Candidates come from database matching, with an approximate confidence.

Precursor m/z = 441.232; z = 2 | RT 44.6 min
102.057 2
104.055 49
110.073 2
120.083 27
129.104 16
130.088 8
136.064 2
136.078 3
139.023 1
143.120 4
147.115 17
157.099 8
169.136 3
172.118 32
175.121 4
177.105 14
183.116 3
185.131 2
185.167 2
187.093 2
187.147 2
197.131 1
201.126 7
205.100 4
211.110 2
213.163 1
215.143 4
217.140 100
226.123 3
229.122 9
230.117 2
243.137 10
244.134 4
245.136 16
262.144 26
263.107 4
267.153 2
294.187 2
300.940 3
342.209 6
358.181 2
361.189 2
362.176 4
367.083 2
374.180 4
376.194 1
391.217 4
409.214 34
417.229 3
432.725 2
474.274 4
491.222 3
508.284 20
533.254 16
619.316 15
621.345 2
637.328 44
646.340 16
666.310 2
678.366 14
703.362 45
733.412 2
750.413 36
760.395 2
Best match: MLEVFDK - firm, 99%
Chemical formula: C40H64N8O12S | Theoretical neutral mass: 880.4364 Da | Intensity explained: 68% | Bonds covered: 6 of 6 | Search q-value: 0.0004 | Residues whose order the peaks leave open: none
Peak identities:
ion	m/z
a2+	217.14
imm. M	104.06
y5+	637.33
y6+	750.41
y3+	409.21
imm. F	120.08
y2+	262.14
y4+	508.28
y1+	147.12
y1-H2O+	129.10
b2+	245.14
y5-H2O+	619.32
int. LE	243.14
int. EV	229.12
y1-NH3+	130.09
int. EV-CO	201.13
int. LEV	342.21
b3+	374.18
int. FD	263.11
int. LE-CO	215.14
y2-H2O+	244.13
int. VFD	362.18
int. EVFD	491.22
int. EVF-H2O	358.18
imm. E	102.06
int. EV-H2O	211.11
int. EVF	376.19

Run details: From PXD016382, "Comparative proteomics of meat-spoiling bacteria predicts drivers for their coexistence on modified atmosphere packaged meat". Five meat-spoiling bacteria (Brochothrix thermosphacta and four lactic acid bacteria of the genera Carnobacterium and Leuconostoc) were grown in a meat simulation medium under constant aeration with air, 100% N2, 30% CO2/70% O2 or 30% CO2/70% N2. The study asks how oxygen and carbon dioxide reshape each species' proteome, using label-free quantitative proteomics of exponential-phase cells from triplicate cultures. Conditions of this sample: material: bacterial cells; medium: meat simulation medium; time: exponential growth phase. The proteins were cleaved with trypsin. Measured on Q Exactive HF-X (HCD).